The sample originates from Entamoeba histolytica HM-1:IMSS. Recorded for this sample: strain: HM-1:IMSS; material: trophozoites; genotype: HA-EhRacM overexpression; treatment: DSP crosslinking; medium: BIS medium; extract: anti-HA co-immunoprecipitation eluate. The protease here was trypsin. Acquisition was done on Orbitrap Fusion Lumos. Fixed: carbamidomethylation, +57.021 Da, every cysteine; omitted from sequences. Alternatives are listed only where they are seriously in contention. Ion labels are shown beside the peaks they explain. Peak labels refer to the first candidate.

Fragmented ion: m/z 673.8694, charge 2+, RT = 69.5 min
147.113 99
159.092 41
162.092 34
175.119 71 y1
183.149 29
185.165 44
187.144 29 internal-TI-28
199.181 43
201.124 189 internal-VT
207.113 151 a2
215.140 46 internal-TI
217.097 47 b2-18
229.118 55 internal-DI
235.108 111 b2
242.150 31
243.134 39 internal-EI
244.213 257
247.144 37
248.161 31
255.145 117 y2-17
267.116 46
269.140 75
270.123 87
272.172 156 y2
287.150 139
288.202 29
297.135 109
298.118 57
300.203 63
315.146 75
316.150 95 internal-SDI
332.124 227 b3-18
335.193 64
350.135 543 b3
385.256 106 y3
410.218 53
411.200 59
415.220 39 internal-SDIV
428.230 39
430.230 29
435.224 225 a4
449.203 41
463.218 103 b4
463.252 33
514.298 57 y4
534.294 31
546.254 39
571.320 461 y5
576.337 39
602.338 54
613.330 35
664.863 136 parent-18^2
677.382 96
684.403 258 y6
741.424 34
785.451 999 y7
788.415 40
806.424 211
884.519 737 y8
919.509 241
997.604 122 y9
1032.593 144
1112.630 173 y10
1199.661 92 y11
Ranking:
  FSDIVTIGEIPR (confidence 0.99)
Mods: none | Calculated mass: 1345.7242 Da | Intensity explained: 67%